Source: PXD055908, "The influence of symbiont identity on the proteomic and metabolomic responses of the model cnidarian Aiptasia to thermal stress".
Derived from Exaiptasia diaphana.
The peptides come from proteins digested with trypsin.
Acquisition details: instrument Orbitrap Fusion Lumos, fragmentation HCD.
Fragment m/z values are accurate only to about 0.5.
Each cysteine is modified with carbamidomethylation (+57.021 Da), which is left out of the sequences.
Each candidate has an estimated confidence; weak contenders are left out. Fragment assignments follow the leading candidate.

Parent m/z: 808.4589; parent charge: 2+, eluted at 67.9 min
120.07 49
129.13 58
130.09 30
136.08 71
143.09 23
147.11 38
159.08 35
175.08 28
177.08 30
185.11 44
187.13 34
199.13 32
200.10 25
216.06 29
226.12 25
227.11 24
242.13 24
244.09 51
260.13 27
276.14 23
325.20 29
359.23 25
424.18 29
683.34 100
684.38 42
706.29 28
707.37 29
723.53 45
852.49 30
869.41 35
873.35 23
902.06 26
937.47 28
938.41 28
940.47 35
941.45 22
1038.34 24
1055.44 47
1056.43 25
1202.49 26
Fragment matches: y1 at 147.11, y2 at 260.13, y3 at 359.23, y6 at 683.34, y8 at 869.41, y9 at 940.47, y10 at 1055.44, y11 at 1202.49, b2 at 185.11, y1-H2O at 129.13, y2-H2O at 242.13, y8-NH3 at 852.49, y13-H2O^2 at 707.37, imm F at 120.07, y6 isotope at 684.38, y9 isotope at 941.45, y10 isotope at 1056.43
Top hit: IAQTFDASVPQVVLK
Certainty: 0.99
Modified residues: none
Calculated mass: 1614.8981 Da
Precursor error: +3.2 ppm
Bonds covered: 9 of 14
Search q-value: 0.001
Neutral mass: 1614.903 Da